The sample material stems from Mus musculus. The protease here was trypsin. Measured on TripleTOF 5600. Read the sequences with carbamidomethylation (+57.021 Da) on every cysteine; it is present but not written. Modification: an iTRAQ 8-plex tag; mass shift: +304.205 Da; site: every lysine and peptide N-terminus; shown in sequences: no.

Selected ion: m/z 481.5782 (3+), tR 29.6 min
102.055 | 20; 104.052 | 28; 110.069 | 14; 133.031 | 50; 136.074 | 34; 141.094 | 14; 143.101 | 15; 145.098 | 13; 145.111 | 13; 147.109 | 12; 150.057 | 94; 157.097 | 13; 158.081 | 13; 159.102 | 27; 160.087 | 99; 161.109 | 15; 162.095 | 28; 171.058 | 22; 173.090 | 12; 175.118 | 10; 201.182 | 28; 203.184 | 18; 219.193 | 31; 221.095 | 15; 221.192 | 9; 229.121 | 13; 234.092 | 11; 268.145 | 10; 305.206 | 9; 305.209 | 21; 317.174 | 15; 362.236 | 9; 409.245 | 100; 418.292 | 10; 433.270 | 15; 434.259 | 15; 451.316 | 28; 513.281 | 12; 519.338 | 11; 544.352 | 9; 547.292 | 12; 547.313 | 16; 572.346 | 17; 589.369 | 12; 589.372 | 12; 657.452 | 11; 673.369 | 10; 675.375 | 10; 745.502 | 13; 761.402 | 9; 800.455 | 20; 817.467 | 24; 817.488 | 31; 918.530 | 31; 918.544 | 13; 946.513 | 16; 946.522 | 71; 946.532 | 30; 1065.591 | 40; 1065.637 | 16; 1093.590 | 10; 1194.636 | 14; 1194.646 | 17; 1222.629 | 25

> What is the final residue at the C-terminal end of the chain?
Methionine [M].

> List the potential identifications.
QRIDEFEAM
ID confidence: confident, 99%
Other possibilities: -

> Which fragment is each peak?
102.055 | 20 imm. E; 104.052 | 28 imm. M; 110.069 | 14 none; 133.031 | 50 none; 136.074 | 34 none; 141.094 | 14 none; 143.101 | 15 none; 145.098 | 13 none; 145.111 | 13 none; 147.109 | 12 none; 150.057 | 94 y1+; 157.097 | 13 none; 158.081 | 13 none; 159.102 | 27 none; 160.087 | 99 none; 161.109 | 15 none; 162.095 | 28 none; 171.058 | 22 none; 173.090 | 12 none; 175.118 | 10 none; 201.182 | 28 none; 203.184 | 18 none; 219.193 | 31 none; 221.095 | 15 y2+; 221.192 | 9 none; 229.121 | 13 none; 234.092 | 11 none; 268.145 | 10 none; 305.206 | 9 none; 305.209 | 21 cleaved tag; 317.174 | 15 none; 362.236 | 9 none; 409.245 | 100 b4++; 418.292 | 10 none; 433.270 | 15 b1+; 434.259 | 15 none; 451.316 | 28 none; 513.281 | 12 none; 519.338 | 11 none; 544.352 | 9 none; 547.292 | 12 b6++; 547.313 | 16 none; 572.346 | 17 b2-NH3+; 589.369 | 12 none; 589.372 | 12 b2+; 657.452 | 11 none; 673.369 | 10 none; 675.375 | 10 none; 745.502 | 13 none; 761.402 | 9 none; 800.455 | 20 b4-NH3+; 817.467 | 24 none; 817.488 | 31 b4+; 918.530 | 31 a5+; 918.544 | 13 none; 946.513 | 16 none; 946.522 | 71 b5+; 946.532 | 30 none; 1065.591 | 40 a6+; 1065.637 | 16 none; 1093.590 | 10 b6+; 1194.636 | 14 a7+; 1194.646 | 17 none; 1222.629 | 25 b7+

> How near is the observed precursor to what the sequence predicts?
The calculated m/z is 481.5799, so the error is -3.5 ppm.

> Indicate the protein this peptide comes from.
Ezrin (Ezr, P26040), residues 578 to 586; number of other genes with the same peptide: 1.

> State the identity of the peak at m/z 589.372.
At m/z 589.372 the ion is b2+, which denotes the first 2 residues (QR), charge 1+.

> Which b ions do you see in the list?
b1, b2, b4, b5, b6 and b7.